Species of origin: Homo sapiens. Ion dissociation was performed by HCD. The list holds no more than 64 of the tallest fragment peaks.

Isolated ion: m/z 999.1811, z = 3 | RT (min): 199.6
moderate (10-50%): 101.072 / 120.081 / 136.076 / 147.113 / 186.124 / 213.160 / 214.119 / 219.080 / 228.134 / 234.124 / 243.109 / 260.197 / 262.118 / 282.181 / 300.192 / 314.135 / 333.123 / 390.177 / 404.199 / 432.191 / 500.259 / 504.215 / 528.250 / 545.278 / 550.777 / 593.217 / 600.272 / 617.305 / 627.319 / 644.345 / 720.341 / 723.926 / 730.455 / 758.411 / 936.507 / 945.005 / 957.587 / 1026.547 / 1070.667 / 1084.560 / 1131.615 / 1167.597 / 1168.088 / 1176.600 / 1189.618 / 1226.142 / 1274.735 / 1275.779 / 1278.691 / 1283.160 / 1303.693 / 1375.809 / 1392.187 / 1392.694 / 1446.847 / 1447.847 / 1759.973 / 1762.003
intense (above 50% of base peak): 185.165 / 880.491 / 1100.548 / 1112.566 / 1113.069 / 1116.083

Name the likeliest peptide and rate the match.
LVSMNVQGDYEPTDATGFININSLRLK - 99%

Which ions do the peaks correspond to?
101.072 [imm Q]; 120.081 [imm F]; 136.076 [imm Y]; 147.113 [y1+]; 185.165 [a2+]; 186.124 [int(NV-CO)]; 213.160 [b2+]; 214.119 [int(NV)]; 219.080 [int(SM)]; 228.134 [int(VQ)]; 260.197 [y2+]; 282.181 [b3-H2O+]; 300.192 [b3+]; 314.135 [int(PTD)]; 333.123 [int(SMN)]; 432.191 [int(VSMN)]; 528.250 [b5-NH3+]; 545.278 [b5+]; 627.319 [b6-NH3+]; 644.345 [b6+]; 723.926 [y13++]; 730.455 [y6+]; 880.491 [y16++]; 936.507 [y17-NH3++]; 945.005 [y17++]; 957.587 [y8+]; 1026.547 [y18++]; 1070.667 [y9+]; 1112.566 [y20++]; 1113.069 [y20++ M+1]; 1167.597 [y21-H2O++]; 1168.088 [y21-NH3++]; 1176.600 [y21++]; 1226.142 [y22++]; 1283.160 [y23++]; 1375.809 [y12+]; 1392.187 [y25++]; 1392.694 [y25++ M+1]; 1446.847 [y13+]; 1447.847 [y13+ M+1]; 1759.973 [y16+]

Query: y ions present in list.
y1, y2, y6, y8, y9, y12, y13, y16, y17, y18, y20, y21, y22, y23 and y25.